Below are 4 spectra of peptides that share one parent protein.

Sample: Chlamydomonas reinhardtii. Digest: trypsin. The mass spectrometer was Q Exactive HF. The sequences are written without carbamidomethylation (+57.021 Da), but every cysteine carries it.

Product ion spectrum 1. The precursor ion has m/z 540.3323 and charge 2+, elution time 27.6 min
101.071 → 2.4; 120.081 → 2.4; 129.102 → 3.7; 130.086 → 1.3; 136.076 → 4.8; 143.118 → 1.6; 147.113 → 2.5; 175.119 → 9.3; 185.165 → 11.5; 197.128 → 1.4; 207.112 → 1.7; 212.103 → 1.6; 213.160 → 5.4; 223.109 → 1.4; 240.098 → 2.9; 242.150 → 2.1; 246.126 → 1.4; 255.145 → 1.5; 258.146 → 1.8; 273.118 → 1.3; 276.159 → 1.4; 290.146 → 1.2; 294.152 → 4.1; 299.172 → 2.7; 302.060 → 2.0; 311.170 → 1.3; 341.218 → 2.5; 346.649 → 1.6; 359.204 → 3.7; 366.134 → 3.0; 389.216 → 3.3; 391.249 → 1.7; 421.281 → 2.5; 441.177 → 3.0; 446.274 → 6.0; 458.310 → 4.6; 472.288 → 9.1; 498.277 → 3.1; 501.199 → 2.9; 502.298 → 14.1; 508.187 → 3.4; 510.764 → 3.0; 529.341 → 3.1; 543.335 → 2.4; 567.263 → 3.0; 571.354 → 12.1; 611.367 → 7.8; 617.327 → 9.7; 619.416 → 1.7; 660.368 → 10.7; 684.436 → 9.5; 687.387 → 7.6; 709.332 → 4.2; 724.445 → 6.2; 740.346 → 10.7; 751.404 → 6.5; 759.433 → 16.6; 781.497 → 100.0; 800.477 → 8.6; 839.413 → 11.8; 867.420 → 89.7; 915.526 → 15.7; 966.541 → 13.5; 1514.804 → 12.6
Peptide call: LGQPLVISPR
Conf.: firm
Ion assignments:
101.071 → 2.4 immonium Q; 120.081 → 2.4 unassigned; 129.102 → 3.7 unassigned; 130.086 → 1.3 unassigned; 136.076 → 4.8 unassigned; 143.118 → 1.6 a(2); 147.113 → 2.5 unassigned; 175.119 → 9.3 y(1); 185.165 → 11.5 unassigned; 197.128 → 1.4 unassigned; 207.112 → 1.7 unassigned; 212.103 → 1.6 unassigned; 213.160 → 5.4 unassigned; 223.109 → 1.4 unassigned; 240.098 → 2.9 unassigned; 242.150 → 2.1 unassigned; 246.126 → 1.4 unassigned; 255.145 → 1.5 y(2)-NH3; 258.146 → 1.8 unassigned; 273.118 → 1.3 unassigned; 276.159 → 1.4 unassigned; 290.146 → 1.2 unassigned; 294.152 → 4.1 unassigned; 299.172 → 2.7 b(3); 302.060 → 2.0 unassigned; 311.170 → 1.3 unassigned; 341.218 → 2.5 unassigned; 346.649 → 1.6 unassigned; 359.204 → 3.7 y(3); 366.134 → 3.0 unassigned; 389.216 → 3.3 unassigned; 391.249 → 1.7 y(7)²⁺; 421.281 → 2.5 unassigned; 441.177 → 3.0 unassigned; 446.274 → 6.0 y(8)-H2O²⁺; 458.310 → 4.6 unassigned; 472.288 → 9.1 y(4); 498.277 → 3.1 unassigned; 501.199 → 2.9 unassigned; 502.298 → 14.1 unassigned; 508.187 → 3.4 unassigned; 510.764 → 3.0 unassigned; 529.341 → 3.1 unassigned; 543.335 → 2.4 unassigned; 567.263 → 3.0 unassigned; 571.354 → 12.1 y(5); 611.367 → 7.8 unassigned; 617.327 → 9.7 unassigned; 619.416 → 1.7 unassigned; 660.368 → 10.7 unassigned; 684.436 → 9.5 y(6); 687.387 → 7.6 unassigned; 709.332 → 4.2 unassigned; 724.445 → 6.2 unassigned; 740.346 → 10.7 unassigned; 751.404 → 6.5 unassigned; 759.433 → 16.6 unassigned; 781.497 → 100.0 y(7); 800.477 → 8.6 unassigned; 839.413 → 11.8 unassigned; 867.420 → 89.7 unassigned; 915.526 → 15.7 unassigned; 966.541 → 13.5 unassigned; 1514.804 → 12.6 unassigned
Likely interfering peptide: LVSYDIVDR (2+, m/z 540.29): b(2) 213.160, y(2) 290.146, y(3) 389.216, y(4) 502.298, y(5) 617.327, y(7) 867.420

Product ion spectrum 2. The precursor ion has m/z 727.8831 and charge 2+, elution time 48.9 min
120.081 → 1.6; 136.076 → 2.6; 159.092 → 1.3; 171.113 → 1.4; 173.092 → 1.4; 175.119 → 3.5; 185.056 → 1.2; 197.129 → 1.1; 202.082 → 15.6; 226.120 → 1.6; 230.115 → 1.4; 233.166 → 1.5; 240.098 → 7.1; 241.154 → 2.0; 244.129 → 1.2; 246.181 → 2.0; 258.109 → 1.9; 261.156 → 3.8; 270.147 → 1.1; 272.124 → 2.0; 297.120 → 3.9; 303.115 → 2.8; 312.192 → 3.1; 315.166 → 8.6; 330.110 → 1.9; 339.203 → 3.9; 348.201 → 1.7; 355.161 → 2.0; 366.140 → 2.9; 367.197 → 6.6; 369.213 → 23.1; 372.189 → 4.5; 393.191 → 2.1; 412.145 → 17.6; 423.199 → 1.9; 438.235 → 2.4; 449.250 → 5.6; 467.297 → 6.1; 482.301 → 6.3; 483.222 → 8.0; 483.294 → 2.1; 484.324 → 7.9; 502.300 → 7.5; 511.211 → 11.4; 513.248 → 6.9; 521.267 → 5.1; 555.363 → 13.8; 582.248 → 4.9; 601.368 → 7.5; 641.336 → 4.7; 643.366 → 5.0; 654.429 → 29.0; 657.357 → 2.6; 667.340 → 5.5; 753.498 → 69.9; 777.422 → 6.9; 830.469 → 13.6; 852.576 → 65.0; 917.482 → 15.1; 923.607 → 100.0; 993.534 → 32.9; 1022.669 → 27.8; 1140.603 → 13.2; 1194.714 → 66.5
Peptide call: SNLFYTQVLQNK
Conf.: firm
Ion assignments:
120.081 → 1.6 immonium F; 136.076 → 2.6 immonium Y; 159.092 → 1.3 unassigned; 171.113 → 1.4 unassigned; 173.092 → 1.4 unassigned; 175.119 → 3.5 unassigned; 185.056 → 1.2 b(2)-NH3; 197.129 → 1.1 unassigned; 202.082 → 15.6 b(2); 226.120 → 1.6 unassigned; 230.115 → 1.4 unassigned; 233.166 → 1.5 unassigned; 240.098 → 7.1 unassigned; 241.154 → 2.0 unassigned; 244.129 → 1.2 y(2)-NH3; 246.181 → 2.0 unassigned; 258.109 → 1.9 unassigned; 261.156 → 3.8 y(2); 270.147 → 1.1 unassigned; 272.124 → 2.0 unassigned; 297.120 → 3.9 unassigned; 303.115 → 2.8 unassigned; 312.192 → 3.1 unassigned; 315.166 → 8.6 b(3); 330.110 → 1.9 unassigned; 339.203 → 3.9 unassigned; 348.201 → 1.7 unassigned; 355.161 → 2.0 unassigned; 366.140 → 2.9 unassigned; 367.197 → 6.6 unassigned; 369.213 → 23.1 unassigned; 372.189 → 4.5 y(3)-NH3; 393.191 → 2.1 unassigned; 412.145 → 17.6 unassigned; 423.199 → 1.9 unassigned; 438.235 → 2.4 unassigned; 449.250 → 5.6 unassigned; 467.297 → 6.1 unassigned; 482.301 → 6.3 unassigned; 483.222 → 8.0 unassigned; 483.294 → 2.1 unassigned; 484.324 → 7.9 unassigned; 502.300 → 7.5 y(4); 511.211 → 11.4 unassigned; 513.248 → 6.9 unassigned; 521.267 → 5.1 unassigned; 555.363 → 13.8 unassigned; 582.248 → 4.9 unassigned; 601.368 → 7.5 y(5); 641.336 → 4.7 unassigned; 643.366 → 5.0 unassigned; 654.429 → 29.0 unassigned; 657.357 → 2.6 unassigned; 667.340 → 5.5 unassigned; 753.498 → 69.9 unassigned; 777.422 → 6.9 unassigned; 830.469 → 13.6 y(7); 852.576 → 65.0 unassigned; 917.482 → 15.1 unassigned; 923.607 → 100.0 unassigned; 993.534 → 32.9 y(8); 1022.669 → 27.8 unassigned; 1140.603 → 13.2 y(9); 1194.714 → 66.5 unassigned
Likely interfering peptide: EQGDVAVVVAPVLR (2+, m/z 726.41): y(1) 175.119, b(2) 258.109, y(4) 484.324, y(5) 555.363, y(6) 654.429, y(7) 753.498, y(9) 923.607, y(10) 1022.669, y(12) 1194.714

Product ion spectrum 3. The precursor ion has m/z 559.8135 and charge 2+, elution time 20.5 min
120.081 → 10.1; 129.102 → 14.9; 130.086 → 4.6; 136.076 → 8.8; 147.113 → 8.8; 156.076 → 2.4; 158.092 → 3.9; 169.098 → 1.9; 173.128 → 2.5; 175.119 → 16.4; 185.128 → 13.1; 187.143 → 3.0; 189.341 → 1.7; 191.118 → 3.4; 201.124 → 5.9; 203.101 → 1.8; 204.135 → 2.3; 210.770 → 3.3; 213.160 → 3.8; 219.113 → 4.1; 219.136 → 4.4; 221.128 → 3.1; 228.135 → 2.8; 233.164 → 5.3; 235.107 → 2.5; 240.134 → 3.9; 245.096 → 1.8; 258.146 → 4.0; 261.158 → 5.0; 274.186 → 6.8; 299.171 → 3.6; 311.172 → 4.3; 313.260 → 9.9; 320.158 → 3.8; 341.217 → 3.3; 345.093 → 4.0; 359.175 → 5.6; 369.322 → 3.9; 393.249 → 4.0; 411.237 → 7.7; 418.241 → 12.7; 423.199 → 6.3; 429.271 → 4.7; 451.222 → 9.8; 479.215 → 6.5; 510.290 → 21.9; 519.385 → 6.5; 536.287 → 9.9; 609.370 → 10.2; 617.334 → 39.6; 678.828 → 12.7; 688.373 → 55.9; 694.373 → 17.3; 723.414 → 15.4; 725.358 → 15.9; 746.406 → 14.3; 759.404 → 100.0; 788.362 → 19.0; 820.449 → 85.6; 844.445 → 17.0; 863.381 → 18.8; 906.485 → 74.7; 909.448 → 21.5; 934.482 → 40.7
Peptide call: LANPNVSYLK
Conf.: firm
Ion assignments:
120.081 → 10.1 unassigned; 129.102 → 14.9 y(1)-H2O; 130.086 → 4.6 y(1)-NH3; 136.076 → 8.8 immonium Y; 147.113 → 8.8 y(1); 156.076 → 2.4 unassigned; 158.092 → 3.9 unassigned; 169.098 → 1.9 unassigned; 173.128 → 2.5 unassigned; 175.119 → 16.4 unassigned; 185.128 → 13.1 b(2); 187.143 → 3.0 unassigned; 189.341 → 1.7 unassigned; 191.118 → 3.4 unassigned; 201.124 → 5.9 unassigned; 203.101 → 1.8 unassigned; 204.135 → 2.3 unassigned; 210.770 → 3.3 unassigned; 213.160 → 3.8 unassigned; 219.113 → 4.1 unassigned; 219.136 → 4.4 unassigned; 221.128 → 3.1 unassigned; 228.135 → 2.8 unassigned; 233.164 → 5.3 unassigned; 235.107 → 2.5 unassigned; 240.134 → 3.9 unassigned; 245.096 → 1.8 unassigned; 258.146 → 4.0 unassigned; 261.158 → 5.0 unassigned; 274.186 → 6.8 unassigned; 299.171 → 3.6 b(3); 311.172 → 4.3 internal-PNV; 313.260 → 9.9 unassigned; 320.158 → 3.8 unassigned; 341.217 → 3.3 unassigned; 345.093 → 4.0 unassigned; 359.175 → 5.6 unassigned; 369.322 → 3.9 unassigned; 393.249 → 4.0 unassigned; 411.237 → 7.7 unassigned; 418.241 → 12.7 unassigned; 423.199 → 6.3 unassigned; 429.271 → 4.7 unassigned; 451.222 → 9.8 unassigned; 479.215 → 6.5 unassigned; 510.290 → 21.9 y(4); 519.385 → 6.5 unassigned; 536.287 → 9.9 unassigned; 609.370 → 10.2 y(5); 617.334 → 39.6 unassigned; 678.828 → 12.7 unassigned; 688.373 → 55.9 unassigned; 694.373 → 17.3 unassigned; 723.414 → 15.4 y(6); 725.358 → 15.9 unassigned; 746.406 → 14.3 unassigned; 759.404 → 100.0 unassigned; 788.362 → 19.0 unassigned; 820.449 → 85.6 y(7); 844.445 → 17.0 unassigned; 863.381 → 18.8 unassigned; 906.485 → 74.7 unassigned; 909.448 → 21.5 unassigned; 934.482 → 40.7 y(8)

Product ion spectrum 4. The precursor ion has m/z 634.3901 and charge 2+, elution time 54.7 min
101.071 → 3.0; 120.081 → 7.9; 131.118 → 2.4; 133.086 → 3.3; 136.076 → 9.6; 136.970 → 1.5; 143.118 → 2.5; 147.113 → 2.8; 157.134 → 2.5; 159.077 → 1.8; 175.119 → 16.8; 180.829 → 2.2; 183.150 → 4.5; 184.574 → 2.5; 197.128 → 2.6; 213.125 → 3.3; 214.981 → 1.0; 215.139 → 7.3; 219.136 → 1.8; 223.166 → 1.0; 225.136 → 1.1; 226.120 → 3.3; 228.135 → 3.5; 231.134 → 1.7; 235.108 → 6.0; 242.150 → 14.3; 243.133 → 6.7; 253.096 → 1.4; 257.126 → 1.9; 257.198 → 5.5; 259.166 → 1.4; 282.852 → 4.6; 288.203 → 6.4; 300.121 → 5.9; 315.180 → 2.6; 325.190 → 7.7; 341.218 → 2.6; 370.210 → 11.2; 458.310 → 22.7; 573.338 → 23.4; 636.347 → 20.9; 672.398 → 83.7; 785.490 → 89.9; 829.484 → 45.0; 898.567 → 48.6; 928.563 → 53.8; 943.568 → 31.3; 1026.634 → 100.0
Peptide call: IQQIIVDGILR
Conf.: firm
Ion assignments:
101.071 → 3.0 immonium Q; 120.081 → 7.9 unassigned; 131.118 → 2.4 unassigned; 133.086 → 3.3 unassigned; 136.076 → 9.6 unassigned; 136.970 → 1.5 unassigned; 143.118 → 2.5 unassigned; 147.113 → 2.8 unassigned; 157.134 → 2.5 unassigned; 159.077 → 1.8 unassigned; 175.119 → 16.8 y(1); 180.829 → 2.2 unassigned; 183.150 → 4.5 unassigned; 184.574 → 2.5 unassigned; 197.128 → 2.6 unassigned; 213.125 → 3.3 unassigned; 214.981 → 1.0 unassigned; 215.139 → 7.3 unassigned; 219.136 → 1.8 unassigned; 223.166 → 1.0 unassigned; 225.136 → 1.1 unassigned; 226.120 → 3.3 unassigned; 228.135 → 3.5 unassigned; 231.134 → 1.7 unassigned; 235.108 → 6.0 unassigned; 242.150 → 14.3 b(2); 243.133 → 6.7 unassigned; 253.096 → 1.4 unassigned; 257.126 → 1.9 internal-QQ; 257.198 → 5.5 unassigned; 259.166 → 1.4 unassigned; 282.852 → 4.6 unassigned; 288.203 → 6.4 y(2); 300.121 → 5.9 unassigned; 315.180 → 2.6 unassigned; 325.190 → 7.7 unassigned; 341.218 → 2.6 unassigned; 370.210 → 11.2 b(3); 458.310 → 22.7 y(4); 573.338 → 23.4 y(5); 636.347 → 20.9 unassigned; 672.398 → 83.7 y(6); 785.490 → 89.9 y(7); 829.484 → 45.0 unassigned; 898.567 → 48.6 y(8); 928.563 → 53.8 unassigned; 943.568 → 31.3 unassigned; 1026.634 → 100.0 y(9)

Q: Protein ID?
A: DNA-directed RNA polymerase subunit beta'' (rpoC2, Q7PCJ6).